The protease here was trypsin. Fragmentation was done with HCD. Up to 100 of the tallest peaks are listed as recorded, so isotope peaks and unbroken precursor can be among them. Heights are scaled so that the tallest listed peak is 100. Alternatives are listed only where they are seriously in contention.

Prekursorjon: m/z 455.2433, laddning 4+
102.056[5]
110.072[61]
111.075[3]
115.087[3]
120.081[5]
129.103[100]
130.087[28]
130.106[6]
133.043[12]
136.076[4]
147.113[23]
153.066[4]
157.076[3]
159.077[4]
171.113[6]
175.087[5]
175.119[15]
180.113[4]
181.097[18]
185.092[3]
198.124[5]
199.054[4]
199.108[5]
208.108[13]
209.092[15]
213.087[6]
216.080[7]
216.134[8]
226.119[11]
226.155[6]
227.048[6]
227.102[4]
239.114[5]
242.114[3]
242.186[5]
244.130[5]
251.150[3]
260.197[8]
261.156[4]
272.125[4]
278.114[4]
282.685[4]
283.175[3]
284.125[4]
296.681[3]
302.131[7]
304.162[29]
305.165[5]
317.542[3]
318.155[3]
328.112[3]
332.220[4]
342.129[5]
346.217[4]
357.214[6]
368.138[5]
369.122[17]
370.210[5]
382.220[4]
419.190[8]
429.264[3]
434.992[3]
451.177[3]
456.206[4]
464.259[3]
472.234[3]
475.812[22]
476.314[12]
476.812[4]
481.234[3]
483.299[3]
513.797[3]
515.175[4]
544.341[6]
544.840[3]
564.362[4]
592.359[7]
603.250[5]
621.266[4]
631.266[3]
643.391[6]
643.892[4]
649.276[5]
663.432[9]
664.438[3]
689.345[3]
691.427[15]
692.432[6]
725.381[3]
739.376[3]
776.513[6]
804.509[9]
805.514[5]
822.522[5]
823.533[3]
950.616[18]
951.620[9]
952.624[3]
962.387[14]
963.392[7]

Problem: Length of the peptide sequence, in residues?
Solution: The peptide has 15 residues.

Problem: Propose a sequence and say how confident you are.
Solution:
1. QPC(cam)M(ox)PTHPQRPLVLK (confidence 99%)

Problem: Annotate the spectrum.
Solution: Imm-H (110.07), Imm-H 13C (111.08), y1-H2O (129.10), y1-NH3 (130.09), y1-H2O 13C (130.11), Imm-C(cam) (133.04), y1 (147.11), a2 (198.12), b2-H2O (208.11), b2-NH3 (209.09), b2 (226.12), y2-H2O (242.19), y2 (260.20), y8(3+) (317.54), b3-H2O (368.14), b3-NH3 (369.12), internal PQR (382.22), y11(3+) (429.26), y8(2+) (475.81), y8(2+) 13C (476.31), y8(2+) 13C2 (476.81), b4-H2O (515.18), y9(2+) (544.34), y9(2+) 13C (544.84), internal PQRPL (592.36), y11(2+) (643.39), y11(2+) 13C (643.89), internal PQRPLV (691.43), internal PQRPLV 13C (692.43), y8 (950.62), y8 13C (951.62), y8 13C2 (952.62)

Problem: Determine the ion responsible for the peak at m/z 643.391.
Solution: The ion at m/z 643.391 is y11(2+), corresponding to the last 11 residues (PTHPQRPLVLK), charge 2+.

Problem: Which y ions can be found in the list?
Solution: y1, y2, y8, y9 and y11.

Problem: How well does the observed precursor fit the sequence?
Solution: Calc. m/z 455.2433, error 0.0 ppm.

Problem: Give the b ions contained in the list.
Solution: b2.